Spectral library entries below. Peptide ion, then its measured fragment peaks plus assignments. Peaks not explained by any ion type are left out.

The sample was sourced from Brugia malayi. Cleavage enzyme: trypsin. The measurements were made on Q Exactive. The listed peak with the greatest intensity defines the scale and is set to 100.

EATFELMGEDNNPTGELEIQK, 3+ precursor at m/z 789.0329
[
(120.081, 100%) <F immonium>
(1014.539, 67%) <y9>
(221.128, 58%) <internal TF-28>
(507.775, 55%) <y9^2>
(129.102, 44%) <y1-18>
(816.442, 41%) <y7>
(277.118, 39%) <internal FE>
(102.055, 36%) <a1>
(147.113, 35%) <y1>
(173.092, 35%) <a2>
(258.144, 33%) <y2-17>
(242.149, 32%) <internal IQ>
(385.170, 29%) <internal PTGE>
(302.134, 28%) <b3>
(275.170, 26%) <y2>
(201.087, 25%) <b2>
(215.138, 25%) <internal EL-28>
(388.255, 24%) <y3>
(181.097, 24%) <internal PT-18>
(187.071, 23%) <internal GE>
(560.230, 23%) <b5-18>
(243.133, 23%) <internal EL>
(249.123, 22%) <internal TF>
(130.086, 22%) <y1-17>
(284.124, 22%) <b3-18>
(627.296, 21%) <internal PTGELE>
(288.118, 21%) <internal TGE>
(578.242, 21%) <b5>
(159.076, 20%) <internal TG>
(199.107, 19%) <internal PT>
(183.076, 18%) <b2-18>
(630.379, 18%) <y5>
(996.523, 18%) <y9-18>
(378.165, 18%) <internal TFE>
(917.494, 18%) <y8>
(104.053, 17%) <M immonium>
(390.200, 16%) <internal FEL>
(257.160, 16%) <y2-18>
(837.881, 15%) <y15^2>
(822.371, 15%) <b7>
(429.197, 14%) <internal GELE>
(256.128, 14%) <internal PTG>
(171.112, 13%) <internal PT-28>
(517.295, 13%) <y4>
]
Assignment confidence: 99%

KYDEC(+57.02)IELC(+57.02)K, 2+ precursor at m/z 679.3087
[
(129.102, 100%) <y1-18>
(307.142, 41%) <y2>
(133.043, 38%) <C(cam) immonium>
(136.075, 29%) <Y immonium>
(102.055, 17%) <E immonium>
(147.112, 16%) <y1>
(130.086, 16%) <y1-17>
(1229.507, 15%) <y9>
(1066.448, 13%) <y8>
(549.268, 12%) <y4>
(420.225, 12%) <y3>
(290.116, 11%) <y2-17>
(938.386, 9%) <b7>
(101.107, 9%) <a1>
(289.132, 9%) <y2-18>
(407.192, 7%) <b3>
]
Assignment confidence: 99%

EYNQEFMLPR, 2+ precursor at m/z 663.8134
[
(136.076, 100%) <Y immonium>
(272.172, 98%) <y2>
(265.118, 59%) <a2>
(792.406, 57%) <y6>
(385.255, 53%) <y3>
(1034.509, 42%) <y8>
(255.145, 41%) <y2-17>
(175.119, 38%) <y1>
(516.296, 34%) <y4>
(104.053, 28%) <M immonium>
(920.465, 26%) <y7>
(389.145, 22%) <b3-18>
(275.102, 22%) <b2-18>
(101.071, 20%) <Q immonium>
(120.081, 20%) <F immonium>
(243.108, 17%) <internal NQ>
(102.055, 16%) <a1>
(903.443, 15%) <y7-17>
(406.171, 12%) <internal YNQ>
(646.247, 12%) <b5-18>
(277.118, 11%) <internal EF>
(517.758, 10%) <y8^2>
(293.113, 10%) <b2>
(793.312, 9%) <b6-18>
(158.092, 9%) <y1-17>
(1017.477, 9%) <y8-17>
(517.204, 9%) <b4-18>
(372.151, 8%) <internal NQE>
]
Assignment confidence: 99%